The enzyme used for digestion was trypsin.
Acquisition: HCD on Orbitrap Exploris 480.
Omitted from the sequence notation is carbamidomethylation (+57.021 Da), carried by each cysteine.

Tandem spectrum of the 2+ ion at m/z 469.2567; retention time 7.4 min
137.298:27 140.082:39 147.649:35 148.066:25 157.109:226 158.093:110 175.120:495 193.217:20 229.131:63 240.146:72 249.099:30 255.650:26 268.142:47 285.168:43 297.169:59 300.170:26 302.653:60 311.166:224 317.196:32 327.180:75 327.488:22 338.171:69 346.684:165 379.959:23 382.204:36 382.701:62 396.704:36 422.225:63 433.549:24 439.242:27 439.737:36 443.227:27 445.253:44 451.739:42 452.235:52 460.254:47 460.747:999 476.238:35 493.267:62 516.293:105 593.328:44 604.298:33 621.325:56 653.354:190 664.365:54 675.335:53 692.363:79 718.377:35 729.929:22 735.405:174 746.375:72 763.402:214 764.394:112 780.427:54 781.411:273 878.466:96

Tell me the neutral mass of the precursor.
936.499 Da. Working: subtract the proton mass 1.00728 from the m/z, then multiply by 2.

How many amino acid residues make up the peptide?
Residue count: 8.

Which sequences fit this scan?
RQHAQAAR
Match confidence: very high

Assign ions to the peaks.
175.120 y1
317.196 y3
445.253 y4
516.293 y5
653.354 y6
327.180 y6^2
781.411 y7
285.168 b2
422.225 b3
493.267 b4
621.325 b5
311.166 b5^2
692.363 b6
346.684 b6^2
763.402 b7
382.204 b7^2
157.109 y1-H2O
158.093 y1-NH3
229.131 y2-NH3
300.170 y3-NH3
764.394 y7-NH3
382.701 y7-NH3^2
268.142 b2-NH3
476.238 b4-NH3
604.298 b5-NH3
302.653 b5-NH3^2
675.335 b6-NH3
338.171 b6-NH3^2
746.375 b7-NH3
593.328 a5
664.365 a6
735.405 a7
460.254 precursor-H2O^2
460.747 precursor-NH3^2

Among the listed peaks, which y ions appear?
y1, y3, y4, y5, y6 and y7.

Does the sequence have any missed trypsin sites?
The peptide has 1, after R1.

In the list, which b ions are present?
b2, b3, b4, b5, b6 and b7.